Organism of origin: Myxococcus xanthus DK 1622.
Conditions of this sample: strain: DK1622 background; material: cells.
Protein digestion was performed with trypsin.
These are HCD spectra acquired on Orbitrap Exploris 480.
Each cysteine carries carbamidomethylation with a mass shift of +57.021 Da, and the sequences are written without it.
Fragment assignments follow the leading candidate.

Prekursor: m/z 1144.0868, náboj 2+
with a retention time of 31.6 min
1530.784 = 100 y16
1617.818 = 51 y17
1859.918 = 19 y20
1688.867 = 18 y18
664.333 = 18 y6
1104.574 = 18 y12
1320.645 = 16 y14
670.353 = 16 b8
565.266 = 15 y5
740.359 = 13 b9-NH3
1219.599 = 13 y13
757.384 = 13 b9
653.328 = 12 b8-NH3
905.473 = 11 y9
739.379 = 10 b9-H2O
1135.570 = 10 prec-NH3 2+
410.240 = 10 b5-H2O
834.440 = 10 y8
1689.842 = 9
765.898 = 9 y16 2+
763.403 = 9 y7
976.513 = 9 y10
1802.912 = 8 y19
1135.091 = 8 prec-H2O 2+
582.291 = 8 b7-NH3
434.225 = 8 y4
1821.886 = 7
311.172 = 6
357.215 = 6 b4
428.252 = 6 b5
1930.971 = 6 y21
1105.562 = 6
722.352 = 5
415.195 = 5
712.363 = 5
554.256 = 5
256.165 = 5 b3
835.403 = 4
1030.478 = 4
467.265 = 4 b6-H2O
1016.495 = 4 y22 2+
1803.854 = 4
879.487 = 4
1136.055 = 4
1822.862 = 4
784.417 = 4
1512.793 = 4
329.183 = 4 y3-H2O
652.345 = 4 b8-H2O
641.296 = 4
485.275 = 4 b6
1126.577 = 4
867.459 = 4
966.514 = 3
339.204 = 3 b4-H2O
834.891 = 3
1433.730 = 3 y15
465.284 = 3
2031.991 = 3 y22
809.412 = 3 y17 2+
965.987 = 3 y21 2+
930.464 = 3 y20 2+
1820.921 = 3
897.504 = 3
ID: GVVTAGNASPLTDGAAAAVVMSEAK (confident)
Calculated mass: 2286.1526 Da
Precursor error: +2.8 ppm
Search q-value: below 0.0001
Source protein: acetyl-CoA C-acyltransferase (MXAN_5135, Q1D234)
Protein positions: 245-269
Stretches of unproven order: G1-V3, G14-A15, S22-K25